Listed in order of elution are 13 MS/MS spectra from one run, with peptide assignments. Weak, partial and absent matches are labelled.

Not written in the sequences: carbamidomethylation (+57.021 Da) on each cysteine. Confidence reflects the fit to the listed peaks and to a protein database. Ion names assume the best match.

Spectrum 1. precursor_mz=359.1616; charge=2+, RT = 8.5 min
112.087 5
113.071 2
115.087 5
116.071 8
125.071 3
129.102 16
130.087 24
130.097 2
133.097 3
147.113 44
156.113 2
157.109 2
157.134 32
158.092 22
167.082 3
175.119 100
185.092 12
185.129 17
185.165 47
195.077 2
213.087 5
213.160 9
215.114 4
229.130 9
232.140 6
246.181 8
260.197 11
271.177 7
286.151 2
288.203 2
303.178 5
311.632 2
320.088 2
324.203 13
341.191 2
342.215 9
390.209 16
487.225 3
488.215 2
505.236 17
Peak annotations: [(175.119, "y1 +R"), (232.140, "y2 +G"), (303.178, "y3 +A"), (390.209, "y4 +S"), (505.236, "y5 +D"), (213.087, "b2 +DP"), (157.109, "y1-H2O"), (158.092, "y1-NH3"), (215.114, "y2-NH3"), (286.151, "y3-NH3"), (487.225, "y5-H2O"), (488.215, "y5-NH3"), (195.077, "b2-H2O"), (185.092, "a2"), (112.087, "imm R-NH3")]
What it could be: {"DPDSAGR": 0.90}
Mods: none; Bond coverage: 5 of 6; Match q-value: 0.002; Stretches of unproven order: D1-P2

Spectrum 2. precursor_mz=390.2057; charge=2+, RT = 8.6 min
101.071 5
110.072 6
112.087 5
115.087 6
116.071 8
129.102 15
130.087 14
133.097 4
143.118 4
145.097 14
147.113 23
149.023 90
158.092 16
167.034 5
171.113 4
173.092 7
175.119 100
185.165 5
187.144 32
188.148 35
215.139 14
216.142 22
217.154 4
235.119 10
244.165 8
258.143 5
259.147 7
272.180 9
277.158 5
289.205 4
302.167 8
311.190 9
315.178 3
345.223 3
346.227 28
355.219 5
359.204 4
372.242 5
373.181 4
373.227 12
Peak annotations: -
What it could be: no reliable match

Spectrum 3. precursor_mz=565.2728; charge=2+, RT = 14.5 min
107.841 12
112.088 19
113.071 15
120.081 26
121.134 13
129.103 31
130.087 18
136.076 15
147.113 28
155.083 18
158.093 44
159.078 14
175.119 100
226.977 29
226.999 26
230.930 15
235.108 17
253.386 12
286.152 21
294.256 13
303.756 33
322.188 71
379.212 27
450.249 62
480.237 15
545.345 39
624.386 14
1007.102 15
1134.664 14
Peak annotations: -
What it could be: unknown

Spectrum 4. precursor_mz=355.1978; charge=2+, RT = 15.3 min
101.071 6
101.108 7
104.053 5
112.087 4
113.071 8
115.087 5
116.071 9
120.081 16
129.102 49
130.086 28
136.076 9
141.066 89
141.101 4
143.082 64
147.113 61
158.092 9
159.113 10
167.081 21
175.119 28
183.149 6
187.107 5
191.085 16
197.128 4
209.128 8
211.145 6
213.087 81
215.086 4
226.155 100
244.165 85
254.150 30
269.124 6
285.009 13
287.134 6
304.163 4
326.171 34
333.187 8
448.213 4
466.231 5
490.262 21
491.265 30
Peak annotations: -
What it could be: unidentified

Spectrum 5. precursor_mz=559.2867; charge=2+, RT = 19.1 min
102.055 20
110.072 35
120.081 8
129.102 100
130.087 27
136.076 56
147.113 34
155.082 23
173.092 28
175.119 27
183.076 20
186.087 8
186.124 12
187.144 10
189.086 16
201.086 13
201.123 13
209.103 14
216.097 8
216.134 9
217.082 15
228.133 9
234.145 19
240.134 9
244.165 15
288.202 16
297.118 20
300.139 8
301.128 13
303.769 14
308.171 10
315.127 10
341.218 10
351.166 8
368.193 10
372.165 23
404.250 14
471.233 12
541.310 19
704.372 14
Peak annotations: [(147.113, "y1 +K"), (234.145, "y2 +S"), (404.250, "y4 +AV"), (541.310, "y5 +H"), (704.372, "y6 +Y"), (201.086, "b2 +EA"), (315.127, "b3 +N"), (129.102, "y1-H2O"), (130.087, "y1-NH3"), (216.134, "y2-H2O"), (183.076, "b2-H2O"), (297.118, "b3-H2O"), (102.055, "a1"), (173.092, "a2"), (186.087, "int(AN)"), (209.103, "int(HA)"), (301.128, "int(YH)"), (308.171, "int(HAV)"), (372.165, "int(YHA)"), (471.233, "int(VYHA)"), (110.072, "imm H"), (136.076, "imm Y")]
What it could be: {"EANVYHAVSK": 0.99}
Mods: none; Bond coverage: 7 of 9; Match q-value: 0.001; Species: Drosophila melanogaster; Stretches of unproven order: E1-A2, A7-V8

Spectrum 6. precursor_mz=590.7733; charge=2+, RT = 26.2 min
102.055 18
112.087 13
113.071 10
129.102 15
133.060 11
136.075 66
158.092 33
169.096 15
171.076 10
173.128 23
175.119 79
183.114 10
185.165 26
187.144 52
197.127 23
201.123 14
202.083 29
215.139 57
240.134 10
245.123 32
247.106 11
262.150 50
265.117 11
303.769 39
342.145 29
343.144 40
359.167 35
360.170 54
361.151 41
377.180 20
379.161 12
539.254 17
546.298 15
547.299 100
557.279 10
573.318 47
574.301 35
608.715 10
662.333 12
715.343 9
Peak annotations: -
What it could be: unassigned

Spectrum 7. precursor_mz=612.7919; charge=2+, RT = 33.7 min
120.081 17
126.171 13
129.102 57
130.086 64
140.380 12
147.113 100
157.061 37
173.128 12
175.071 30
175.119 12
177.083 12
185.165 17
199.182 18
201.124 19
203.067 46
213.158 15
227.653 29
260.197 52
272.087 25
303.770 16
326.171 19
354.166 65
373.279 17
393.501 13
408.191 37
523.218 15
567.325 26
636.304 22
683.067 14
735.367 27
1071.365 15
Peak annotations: [(147.113, "y1 +K"), (408.191, "y3 +CT"), (523.218, "y4 +D"), (636.304, "y5 +L"), (735.367, "y6 +V"), (203.067, "b2 +SD"), (129.102, "y1-H2O"), (130.086, "y1-NH3"), (272.087, "b3-H2O"), (175.071, "a2"), (173.128, "int(SL-CO)"), (185.165, "int(LV-CO)"), (201.124, "int(SL)"), (213.158, "int(LV)")]
What it could be: {"SDSSLVLDCTK": 0.98}
Mods: only the fixed ones; Bond coverage: 6 of 10; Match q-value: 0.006; Species: Drosophila melanogaster; Stretches of unproven order: S1-D2, S3-L5, C9-T10

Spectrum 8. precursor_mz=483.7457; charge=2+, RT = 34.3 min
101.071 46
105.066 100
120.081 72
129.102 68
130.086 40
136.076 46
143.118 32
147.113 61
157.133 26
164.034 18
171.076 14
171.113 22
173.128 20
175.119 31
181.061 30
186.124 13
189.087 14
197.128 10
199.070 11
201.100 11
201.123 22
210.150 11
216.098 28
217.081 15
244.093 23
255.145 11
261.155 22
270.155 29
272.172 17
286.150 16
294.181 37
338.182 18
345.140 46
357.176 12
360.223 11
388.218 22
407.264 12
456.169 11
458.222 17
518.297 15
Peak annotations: [(147.113, "y1 +K"), (294.181, "y2 +F"), (407.264, "y3 +L"), (216.098, "b2 +SQ"), (129.102, "y1-H2O"), (130.086, "y1-NH3"), (518.297, "y4-NH3"), (199.070, "b2-NH3"), (345.140, "int(QTD)"), (357.176, "int(DQL)"), (458.222, "int(TDQL)"), (101.071, "imm Q"), (120.081, "imm F")]
What it could be: {"SQTDQLFK": 0.65}

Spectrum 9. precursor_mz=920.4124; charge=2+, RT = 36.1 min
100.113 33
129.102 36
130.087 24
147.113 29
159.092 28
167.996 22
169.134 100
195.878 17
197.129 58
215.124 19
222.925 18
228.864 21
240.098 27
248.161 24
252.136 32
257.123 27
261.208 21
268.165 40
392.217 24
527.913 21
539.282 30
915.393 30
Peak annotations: -
What it could be: no confident match

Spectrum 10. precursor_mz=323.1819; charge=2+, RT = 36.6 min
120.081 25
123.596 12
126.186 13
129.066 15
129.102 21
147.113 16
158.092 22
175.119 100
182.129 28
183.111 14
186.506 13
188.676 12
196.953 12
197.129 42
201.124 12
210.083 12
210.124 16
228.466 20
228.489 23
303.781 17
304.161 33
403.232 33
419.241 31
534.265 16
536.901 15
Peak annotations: -
What it could be: not identified

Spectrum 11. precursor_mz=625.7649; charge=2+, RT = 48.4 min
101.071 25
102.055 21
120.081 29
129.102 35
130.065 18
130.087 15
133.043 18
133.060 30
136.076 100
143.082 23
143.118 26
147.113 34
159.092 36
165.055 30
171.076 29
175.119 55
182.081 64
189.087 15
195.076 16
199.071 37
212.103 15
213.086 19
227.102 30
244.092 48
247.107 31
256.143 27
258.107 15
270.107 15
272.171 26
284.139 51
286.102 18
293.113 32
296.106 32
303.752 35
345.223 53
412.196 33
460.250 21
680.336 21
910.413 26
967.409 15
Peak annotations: -
What it could be: not identified

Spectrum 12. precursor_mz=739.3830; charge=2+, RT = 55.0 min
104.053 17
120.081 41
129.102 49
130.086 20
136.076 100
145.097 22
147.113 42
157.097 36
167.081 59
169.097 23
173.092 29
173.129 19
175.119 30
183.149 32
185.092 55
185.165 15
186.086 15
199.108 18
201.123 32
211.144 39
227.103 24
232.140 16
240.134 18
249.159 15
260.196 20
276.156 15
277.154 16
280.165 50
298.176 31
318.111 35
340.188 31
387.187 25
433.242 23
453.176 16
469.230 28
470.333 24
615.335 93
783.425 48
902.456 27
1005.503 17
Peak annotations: -
What it could be: unknown

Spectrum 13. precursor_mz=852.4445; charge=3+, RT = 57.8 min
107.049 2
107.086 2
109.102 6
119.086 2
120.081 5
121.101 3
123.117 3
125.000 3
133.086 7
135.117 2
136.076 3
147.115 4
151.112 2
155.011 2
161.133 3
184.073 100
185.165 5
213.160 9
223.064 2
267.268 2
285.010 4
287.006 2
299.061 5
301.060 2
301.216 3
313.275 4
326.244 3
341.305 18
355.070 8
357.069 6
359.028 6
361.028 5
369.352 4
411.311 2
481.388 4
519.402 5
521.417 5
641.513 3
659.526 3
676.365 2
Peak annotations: -
What it could be: unassigned

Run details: Sample species: Drosophila melanogaster. The study asks how Drosophila Neuroligin 2 (DNlg2) controls F-actin assembly at the neuromuscular junction. Mass spectrometry was used to find DNlg2-interacting proteins. One experiment used GFP-Trap pull-down of EGFP-tagged DNlg2 against a GFP-only control. The other used GST pull-downs of the extracellular and intracellular DNlg2 fragments incubated with adult fly head lysate. For digestion, trypsin was used. Mass spectrometer: Q Exactive. Fragmentation method: HCD.